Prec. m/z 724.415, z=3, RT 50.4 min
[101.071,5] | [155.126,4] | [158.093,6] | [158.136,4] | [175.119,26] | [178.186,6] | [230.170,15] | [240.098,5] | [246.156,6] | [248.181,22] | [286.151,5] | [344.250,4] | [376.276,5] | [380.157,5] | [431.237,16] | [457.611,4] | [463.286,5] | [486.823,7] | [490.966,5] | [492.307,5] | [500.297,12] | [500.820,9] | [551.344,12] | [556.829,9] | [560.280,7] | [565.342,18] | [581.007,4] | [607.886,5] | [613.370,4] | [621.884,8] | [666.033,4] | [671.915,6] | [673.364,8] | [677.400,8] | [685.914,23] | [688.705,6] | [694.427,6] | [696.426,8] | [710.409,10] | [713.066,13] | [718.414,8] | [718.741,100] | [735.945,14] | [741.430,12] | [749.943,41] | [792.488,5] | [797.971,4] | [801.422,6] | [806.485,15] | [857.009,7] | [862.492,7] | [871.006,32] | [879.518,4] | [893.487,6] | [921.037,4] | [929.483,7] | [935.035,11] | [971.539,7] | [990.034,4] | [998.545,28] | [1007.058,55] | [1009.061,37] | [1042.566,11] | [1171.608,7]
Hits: {"(tmt)-RK(tmt)QEELQQLEQQR": "99%"}
Modified residues: a TMT 6/10/11-plex tag on the N-terminus and a TMT 6/10/11-plex tag on K2
Explained intensity: 57%
Species: Homo sapiens
Measured neutral mass: 2170.223 Da
Order not fixed by the main ion series: K2-E4
Annotated peaks: 101.071: Imm-Q | 158.093: y1-NH3 | 175.119: y1 | 230.170: tag ion | 286.151: y2-NH3 | 431.237: y3 | 492.307: b4-NH3++ | 500.820: b4++ | 556.829: b5-NH3++ | 560.280: y4 | 565.342: b5++ | 613.370: b6-NH3++ | 621.884: b6++ | 673.364: y5 | 677.400: b7-NH3++ | 685.914: b7++ | 718.414: precursor-H2O+++ | 718.741: precursor-NH3+++ | 741.430: b8-NH3++ | 749.943: b8++ | 797.971: b9-NH3++ | 801.422: y6 | 806.485: b9++ | 862.492: b10-NH3++ | 871.006: b10++ | 893.487: y12++ | 929.483: y7 | 935.035: b11++ | 1042.566: y8 | 1171.608: y9

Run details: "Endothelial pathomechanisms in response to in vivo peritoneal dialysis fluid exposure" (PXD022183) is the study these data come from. Organism(s): Homo sapiens. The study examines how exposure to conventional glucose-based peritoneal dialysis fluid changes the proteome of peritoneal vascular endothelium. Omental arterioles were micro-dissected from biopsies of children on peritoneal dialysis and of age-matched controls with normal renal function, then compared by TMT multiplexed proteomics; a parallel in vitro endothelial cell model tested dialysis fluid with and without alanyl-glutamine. The proteins underwent trypsin digestion. The fragmentation method was HCD, and the measurements were made on Q Exactive.